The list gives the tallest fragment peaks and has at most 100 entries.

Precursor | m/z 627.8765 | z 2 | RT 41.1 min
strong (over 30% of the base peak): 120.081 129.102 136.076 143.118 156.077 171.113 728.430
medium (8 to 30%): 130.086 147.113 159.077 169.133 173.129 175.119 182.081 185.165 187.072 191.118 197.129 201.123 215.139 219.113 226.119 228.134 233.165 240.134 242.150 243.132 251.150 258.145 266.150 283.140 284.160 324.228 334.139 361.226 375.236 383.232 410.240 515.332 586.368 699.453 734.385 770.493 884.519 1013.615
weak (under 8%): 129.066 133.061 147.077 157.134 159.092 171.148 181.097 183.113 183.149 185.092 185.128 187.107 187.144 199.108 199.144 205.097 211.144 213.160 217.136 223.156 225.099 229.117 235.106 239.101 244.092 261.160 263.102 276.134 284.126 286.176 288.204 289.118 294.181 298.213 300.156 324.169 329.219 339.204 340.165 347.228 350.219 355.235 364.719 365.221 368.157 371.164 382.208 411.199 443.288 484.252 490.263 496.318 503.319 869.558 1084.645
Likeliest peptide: AVSIGVPQGVSLK
Posterior probability: 99%
Chemical formula: C56H99N15O17
Precursor error: +3.3 ppm
Cleavages seen: 7 of 12
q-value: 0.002
Protein match: DnaJ homolog subfamily C member 11 (Dnajc11, Q5U458)
Organism: Mus musculus
Neutral mass: 1253.738 Da
Stretches of unproven order: A1-V2, G5-V6, P7-Q8, G9-V10, S11-L12
Peaks accounted for: 728.43 [y7] | 143.12 [a2] | 129.10 [y1-H2O] | 171.11 [b2] | 258.15 [b3] | 240.13 [b3-H2O] | 884.52 [y9] | 147.11 [y1] | 130.09 [y1-NH3] | 410.24 [b5-H2O] | 347.23 [y3] | 329.22 [y3-H2O] | 1084.65 [y11] | 503.32 [y5] | 364.72 [y7²⁺]

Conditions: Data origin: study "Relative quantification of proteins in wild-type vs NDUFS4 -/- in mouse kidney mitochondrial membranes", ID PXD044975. The sample under study is from Mus musculus. Conditions of this sample: material: kidney mitochondrial membranes; genotype: Ndufs4 knockout (-/-); health: Leigh syndrome model; time: age 4-5 weeks. Proteins were cut into peptides with trypsin. Mass spectrometer: Q Exactive HF. Fragmentation method: HCD.